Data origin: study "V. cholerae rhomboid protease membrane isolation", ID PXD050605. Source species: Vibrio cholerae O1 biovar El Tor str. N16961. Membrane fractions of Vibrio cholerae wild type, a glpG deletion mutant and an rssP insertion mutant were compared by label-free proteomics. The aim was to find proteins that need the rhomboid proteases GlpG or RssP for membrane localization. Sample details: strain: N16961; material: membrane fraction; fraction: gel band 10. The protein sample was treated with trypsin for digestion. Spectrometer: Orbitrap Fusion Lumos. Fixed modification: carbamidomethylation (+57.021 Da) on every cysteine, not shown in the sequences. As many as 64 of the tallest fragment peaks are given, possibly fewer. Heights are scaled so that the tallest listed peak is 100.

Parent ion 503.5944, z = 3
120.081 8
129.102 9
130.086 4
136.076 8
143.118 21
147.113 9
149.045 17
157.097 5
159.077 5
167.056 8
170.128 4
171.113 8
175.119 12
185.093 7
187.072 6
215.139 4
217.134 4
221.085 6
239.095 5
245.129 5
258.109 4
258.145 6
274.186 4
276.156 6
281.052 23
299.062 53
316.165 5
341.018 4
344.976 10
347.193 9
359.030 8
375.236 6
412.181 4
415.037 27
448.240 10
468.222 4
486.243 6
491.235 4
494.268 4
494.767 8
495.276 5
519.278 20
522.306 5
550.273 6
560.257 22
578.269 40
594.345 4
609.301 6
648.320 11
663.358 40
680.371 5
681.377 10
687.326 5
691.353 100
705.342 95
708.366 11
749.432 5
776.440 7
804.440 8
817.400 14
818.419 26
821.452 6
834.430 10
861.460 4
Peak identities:
y1: 147.11
y2: 276.16
y3: 347.19
y4: 448.24
y5: 519.28
y6: 648.32
y7: 705.34
y8: 818.42
b4: 491.24
b5: 578.27
b6: 691.35
b7: 804.44
b8: 861.46
y1-H2O: 129.10
y1-NH3: 130.09
y2-H2O: 258.15
y7-H2O: 687.33
b5-H2O: 560.26
a5: 550.27
a6: 663.36
a7: 776.44
int IG-CO: 143.12
int GE-CO: 159.08
int IG: 171.11
int GE: 187.07
int GEA: 258.11
imm(Y): 136.08
Shortlist: {"RNYGSLIGEATAEK": "firm"}
Calculated monoisotopic mass: 1507.7631 Da; Precursor error: -1.1 ppm; Matched intensity: 60%; Backbone bonds with an ion: 10 of 13; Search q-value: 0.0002; Protein: Cell shape-determining protein MreB (mreB, H9L4S9)